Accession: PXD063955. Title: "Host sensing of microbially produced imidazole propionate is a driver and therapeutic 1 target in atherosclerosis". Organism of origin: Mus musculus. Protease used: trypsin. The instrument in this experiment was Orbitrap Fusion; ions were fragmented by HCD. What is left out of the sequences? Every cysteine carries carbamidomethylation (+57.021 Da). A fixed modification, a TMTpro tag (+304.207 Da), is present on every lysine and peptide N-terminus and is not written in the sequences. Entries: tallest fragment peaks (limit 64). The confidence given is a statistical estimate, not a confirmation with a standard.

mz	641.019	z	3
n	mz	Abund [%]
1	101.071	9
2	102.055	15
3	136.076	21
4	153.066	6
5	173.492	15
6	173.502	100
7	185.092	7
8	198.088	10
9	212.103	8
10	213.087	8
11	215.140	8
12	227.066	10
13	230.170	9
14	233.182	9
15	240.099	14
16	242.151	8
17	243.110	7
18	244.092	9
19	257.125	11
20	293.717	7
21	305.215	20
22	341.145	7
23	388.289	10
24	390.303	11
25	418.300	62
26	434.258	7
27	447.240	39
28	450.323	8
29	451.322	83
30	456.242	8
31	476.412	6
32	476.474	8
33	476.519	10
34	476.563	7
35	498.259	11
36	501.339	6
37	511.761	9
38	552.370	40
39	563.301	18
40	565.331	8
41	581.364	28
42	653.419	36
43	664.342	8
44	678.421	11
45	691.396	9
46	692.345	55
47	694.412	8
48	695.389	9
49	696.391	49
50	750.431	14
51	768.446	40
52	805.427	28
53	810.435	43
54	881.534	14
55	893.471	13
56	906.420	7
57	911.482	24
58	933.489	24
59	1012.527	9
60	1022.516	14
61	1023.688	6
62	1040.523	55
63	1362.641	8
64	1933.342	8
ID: no confident match